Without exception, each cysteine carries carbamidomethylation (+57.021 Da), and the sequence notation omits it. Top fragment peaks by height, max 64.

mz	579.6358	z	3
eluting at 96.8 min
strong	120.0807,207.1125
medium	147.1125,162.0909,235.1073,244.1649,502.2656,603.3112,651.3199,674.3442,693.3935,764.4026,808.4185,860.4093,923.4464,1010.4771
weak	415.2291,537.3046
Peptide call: NTHQVALLDAATSGNPK, probability 0.99
Modified residues: none
Theoretical neutral mass: 1735.8853 Da
Intensity explained: 29%
Cleavages seen: 9 of 16
Source protein: Dihydroorotase (pyrC, Q88NW7)
Position in protein: 226-242
Measured neutral mass: 1735.886 Da
Fragment matches:
147.11	y1
244.16	y2
415.23	y4
502.27	y5
603.31	y6
651.32	b6
674.34	y7
764.40	b7
860.41	y9

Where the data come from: The sample was sourced from Pseudomonas putida KT2440. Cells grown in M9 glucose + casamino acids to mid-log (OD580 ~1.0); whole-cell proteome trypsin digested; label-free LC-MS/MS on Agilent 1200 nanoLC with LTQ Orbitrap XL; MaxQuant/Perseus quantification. For digestion, trypsin was used. The spectra were recorded on LTQ Orbitrap XL.